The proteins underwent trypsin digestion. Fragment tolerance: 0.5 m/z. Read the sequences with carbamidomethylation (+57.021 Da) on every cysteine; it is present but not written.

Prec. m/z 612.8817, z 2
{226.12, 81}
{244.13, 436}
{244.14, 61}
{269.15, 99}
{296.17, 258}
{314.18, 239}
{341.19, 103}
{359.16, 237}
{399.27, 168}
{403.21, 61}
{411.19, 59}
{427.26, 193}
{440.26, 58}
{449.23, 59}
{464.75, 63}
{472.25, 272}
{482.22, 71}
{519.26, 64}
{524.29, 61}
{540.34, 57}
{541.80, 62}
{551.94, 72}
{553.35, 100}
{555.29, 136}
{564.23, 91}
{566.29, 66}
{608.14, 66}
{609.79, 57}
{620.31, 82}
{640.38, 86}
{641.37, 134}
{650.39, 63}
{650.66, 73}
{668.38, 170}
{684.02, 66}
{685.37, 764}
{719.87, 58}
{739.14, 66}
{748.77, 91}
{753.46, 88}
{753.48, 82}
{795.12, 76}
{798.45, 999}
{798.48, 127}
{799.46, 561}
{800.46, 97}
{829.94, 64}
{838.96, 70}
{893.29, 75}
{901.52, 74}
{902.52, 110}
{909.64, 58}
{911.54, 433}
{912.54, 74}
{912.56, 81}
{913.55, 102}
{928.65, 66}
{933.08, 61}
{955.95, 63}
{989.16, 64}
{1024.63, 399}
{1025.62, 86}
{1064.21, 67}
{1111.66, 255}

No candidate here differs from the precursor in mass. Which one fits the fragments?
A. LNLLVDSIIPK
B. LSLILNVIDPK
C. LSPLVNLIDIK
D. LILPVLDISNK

Answer: B
Counting the matched b and y ions gives 5 for A, 13 for B, 4 for C and 1 for D.

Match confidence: 99%
Ions assigned: 798.45 -> y7, 685.37 -> y6, 244.13 -> y2, 911.54 -> y8, 1024.63 -> y9, 472.25 -> y4, 296.17 -> b3-18, 1111.66 -> y10, 314.18 -> b3, 359.16 -> y3, 427.26 -> b4, 668.38 -> y6-17, 399.27 -> a4, 341.19 -> y3-18, 553.35 -> y5-18, 753.46 -> b7, 1025.62 -> y9 M+1, 226.12 -> y2-18, 912.54 -> y8 M+1, 540.34 -> b5